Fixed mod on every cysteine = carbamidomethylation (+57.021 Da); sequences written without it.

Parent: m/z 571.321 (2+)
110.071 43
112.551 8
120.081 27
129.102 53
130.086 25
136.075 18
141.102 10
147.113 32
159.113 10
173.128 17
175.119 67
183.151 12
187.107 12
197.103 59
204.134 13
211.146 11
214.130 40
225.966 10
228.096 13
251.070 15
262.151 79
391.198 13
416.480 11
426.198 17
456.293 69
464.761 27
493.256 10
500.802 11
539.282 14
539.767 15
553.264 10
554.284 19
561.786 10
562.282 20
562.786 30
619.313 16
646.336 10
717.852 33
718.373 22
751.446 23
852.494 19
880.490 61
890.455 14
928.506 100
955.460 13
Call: GRPLVVEESR
Estimated probability: 99%
PTMs: none; Elemental formula: C48H84N16O16; Calculated mass: 1140.6251 Da; Explained intensity: 47%; Cleavages seen: 6 of 9; Residues the ladder does not order: G1-R2, P3-L4, V6-E7
Peaks accounted for: y8 (928.51), y2 (262.15), y1 (175.12), b8 (880.49), b2-NH3 (197.10), b2 (214.13), y8^2 (464.76), b7 (751.45), y6 (718.37), a8 (852.49), y5 (619.31), y3 (391.20), int. PL-CO (183.15), int. PL (211.15)

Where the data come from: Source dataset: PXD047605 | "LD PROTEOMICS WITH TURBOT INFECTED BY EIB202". The sample was taken from Scophthalmus maximus. Liver homogenised in sucrose buffer, lipid droplets purified by ultracentrifugation and washing, proteins extracted; 4D label-free LC-MS/MS on Q Exactive HF. Recorded for this sample: material: liver lipid droplets; time: 48 hours post-injection; treatment: PBS injection (control). Proteins were proteolysed with trypsin. The instrument was Q Exactive HF, and the fragmentation method was HCD.